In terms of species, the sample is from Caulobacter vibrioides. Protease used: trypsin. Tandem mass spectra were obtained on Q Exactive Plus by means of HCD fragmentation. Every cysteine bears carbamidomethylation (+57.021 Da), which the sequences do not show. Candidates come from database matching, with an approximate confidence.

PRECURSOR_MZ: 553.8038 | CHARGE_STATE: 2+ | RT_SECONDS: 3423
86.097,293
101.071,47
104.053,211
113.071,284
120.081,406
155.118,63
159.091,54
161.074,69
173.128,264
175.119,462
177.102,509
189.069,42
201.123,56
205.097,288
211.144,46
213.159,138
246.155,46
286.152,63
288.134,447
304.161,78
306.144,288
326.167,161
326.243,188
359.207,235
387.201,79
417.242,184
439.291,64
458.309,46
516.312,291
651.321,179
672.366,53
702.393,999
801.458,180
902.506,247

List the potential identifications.
1) GFTVWVLER, high

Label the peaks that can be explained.
- immonium L/I, 86.097
- immonium F, 120.081
- immonium W, 159.091
- int. TV-CO, 173.128
- y1, 175.119
- a2, 177.102
- int. TV, 201.123
- b2, 205.097
- int. VL, 213.159
- y2-H2O, 286.152
- b3-H2O, 288.134
- y2, 304.161
- b3, 306.144
- b4-H2O, 387.201
- y3, 417.242
- y4, 516.312
- y5, 702.393
- y6, 801.458
- y7, 902.506

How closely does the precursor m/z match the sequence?
Referenced to the computed m/z of 553.8033, the error is +0.9 ppm.